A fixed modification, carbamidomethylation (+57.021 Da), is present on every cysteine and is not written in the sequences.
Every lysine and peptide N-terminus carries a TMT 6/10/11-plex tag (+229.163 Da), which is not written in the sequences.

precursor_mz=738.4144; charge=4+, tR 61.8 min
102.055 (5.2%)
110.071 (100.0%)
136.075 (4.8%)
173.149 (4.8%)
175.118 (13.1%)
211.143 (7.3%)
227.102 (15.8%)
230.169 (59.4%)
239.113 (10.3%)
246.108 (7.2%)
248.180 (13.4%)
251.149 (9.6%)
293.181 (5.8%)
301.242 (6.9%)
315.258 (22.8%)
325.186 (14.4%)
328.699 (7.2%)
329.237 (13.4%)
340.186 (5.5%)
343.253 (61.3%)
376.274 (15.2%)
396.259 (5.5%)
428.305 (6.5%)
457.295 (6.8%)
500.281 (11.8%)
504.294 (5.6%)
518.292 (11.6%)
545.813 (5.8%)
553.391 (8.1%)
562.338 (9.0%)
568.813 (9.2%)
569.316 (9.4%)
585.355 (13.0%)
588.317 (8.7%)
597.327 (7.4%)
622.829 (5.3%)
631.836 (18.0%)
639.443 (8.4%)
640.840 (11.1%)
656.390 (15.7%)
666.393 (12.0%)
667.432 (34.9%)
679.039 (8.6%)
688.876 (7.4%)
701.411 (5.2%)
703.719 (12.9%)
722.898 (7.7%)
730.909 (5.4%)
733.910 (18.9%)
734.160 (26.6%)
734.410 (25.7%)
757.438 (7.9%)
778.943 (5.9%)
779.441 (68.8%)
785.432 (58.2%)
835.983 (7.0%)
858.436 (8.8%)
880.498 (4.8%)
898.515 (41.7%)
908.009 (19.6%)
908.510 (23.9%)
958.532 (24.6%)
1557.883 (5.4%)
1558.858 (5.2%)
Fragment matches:
376.274,y1 +K
562.338,y3 +GE
666.393,y10²⁺
730.909,y11²⁺ +Q(+0.98)
1557.883,y12 +P
779.441,y12²⁺
835.983,y13²⁺ +L
908.009,y15²⁺ +GS
958.532,y16²⁺ +T
329.237,b1 +V
457.295,b2 +Q
585.355,b3 +Q
656.390,b4 +A
785.432,b5 +E
898.515,b6 +L
518.292,b7²⁺ +H
568.813,b8²⁺ +T
597.327,b9²⁺ +G
640.840,b10²⁺ +S
701.411,y4-NH3
880.498,b6-H2O
588.317,b9-H2O²⁺
631.836,b10-H2O²⁺
688.876,b11-NH3²⁺
301.242,a1
757.438,a5
733.910,precursor-H2O⁴⁺
734.160,precursor-NH3⁴⁺
211.143,internal-LP
227.102,internal-PQ(+0.98)
239.113,internal-HT
246.108,internal-TGS
251.149,internal-LH
340.186,internal-LPQ(+0.98)
102.055,Imm-E
110.071,Imm-H
230.169,intact tag
569.316,b8²⁺+i
734.410,precursor-NH3⁴⁺+i
908.510,y15²⁺+i
Peptide: VQQAELHTGSLPQ(+0.98)IQSTALRGEK
Confidence in the match: fairly confident
Other contenders: VQQAELHTGSLPQIQ(+0.98)STALRGEK (doubtful)
Positional isomers that this scan does not fully resolve.
Modifications: deamidation on Q13
Elemental formula: C122[13C]8H218N34[15N]2O41
Share of listed intensity explained: 72%
Backbone bonds with an ion: 15 of 22
Protein: Acetyl-CoA carboxylase 1 (Acaca, Q5SWU9)
Neutral mass: 2949.628 Da

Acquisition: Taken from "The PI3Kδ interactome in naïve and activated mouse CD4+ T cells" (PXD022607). Derived from Mus musculus. Peptides were generated by digestion with trypsin. Which instrument and fragmentation? Q Exactive Plus and HCD.